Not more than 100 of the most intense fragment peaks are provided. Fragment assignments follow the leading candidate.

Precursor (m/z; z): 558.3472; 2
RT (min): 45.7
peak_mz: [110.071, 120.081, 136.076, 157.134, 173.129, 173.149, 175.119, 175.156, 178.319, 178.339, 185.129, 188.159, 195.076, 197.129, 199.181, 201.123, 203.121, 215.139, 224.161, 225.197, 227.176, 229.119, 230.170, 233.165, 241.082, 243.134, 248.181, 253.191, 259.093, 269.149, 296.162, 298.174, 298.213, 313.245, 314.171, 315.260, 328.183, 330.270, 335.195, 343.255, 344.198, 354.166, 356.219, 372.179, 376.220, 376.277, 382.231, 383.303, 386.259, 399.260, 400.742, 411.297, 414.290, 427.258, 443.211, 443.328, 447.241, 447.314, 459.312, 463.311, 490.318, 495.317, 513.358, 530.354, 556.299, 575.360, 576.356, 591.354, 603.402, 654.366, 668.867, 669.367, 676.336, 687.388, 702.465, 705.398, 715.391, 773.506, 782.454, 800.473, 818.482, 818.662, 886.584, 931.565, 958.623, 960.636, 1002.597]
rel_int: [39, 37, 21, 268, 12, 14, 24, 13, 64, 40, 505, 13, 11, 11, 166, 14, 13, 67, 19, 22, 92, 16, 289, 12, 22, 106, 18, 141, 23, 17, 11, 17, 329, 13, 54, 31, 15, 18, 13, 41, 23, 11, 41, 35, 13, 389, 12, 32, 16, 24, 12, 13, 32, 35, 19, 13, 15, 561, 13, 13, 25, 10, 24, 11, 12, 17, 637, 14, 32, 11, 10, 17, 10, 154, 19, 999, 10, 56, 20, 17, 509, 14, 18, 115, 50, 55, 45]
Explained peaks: y1+ = 376.277; y2+ = 447.314; y3+ = 576.356; y4+ = 705.398; y5+ = 818.482; y6+ = 931.565; y7+ = 1002.597; b2+ = 185.129; b3+ = 298.213; b4+ = 411.297; y4-H2O+ = 687.388; y4-H2O++ = 344.198; y5-H2O+ = 800.473; y5-H2O++ = 400.742; a2+ = 157.134; a4+ = 383.303; int(LL-CO) = 199.181; int(LE-CO) = 215.139; int(LL) = 227.176; int(EE-H2O) = 241.082; int(LE) = 243.134; int(EE) = 259.093; int(LEE-H2O) = 354.166; int(LLE) = 356.219; int(LEE) = 372.179; int(ALLE) = 427.258; int(LEEA) = 443.211; tag ion = 230.170
Proposed sequence: IALLEEAK(+229.16) (confidence 98%)
Formula: C48[13C]4H91N10[15N]O15 | Theoretical neutral mass: 1114.6801 Da | Backbone bonds with an ion: 7 of 7 | Observed mass: 1114.680 Da

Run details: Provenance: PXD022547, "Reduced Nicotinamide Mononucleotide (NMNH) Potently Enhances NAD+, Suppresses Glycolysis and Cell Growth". In terms of species, the sample is from Homo sapiens. Recorded for this sample: material: cultured cells. Digestion enzyme: trypsin. Note that the data were acquired on Orbitrap Fusion Lumos with HCD fragmentation.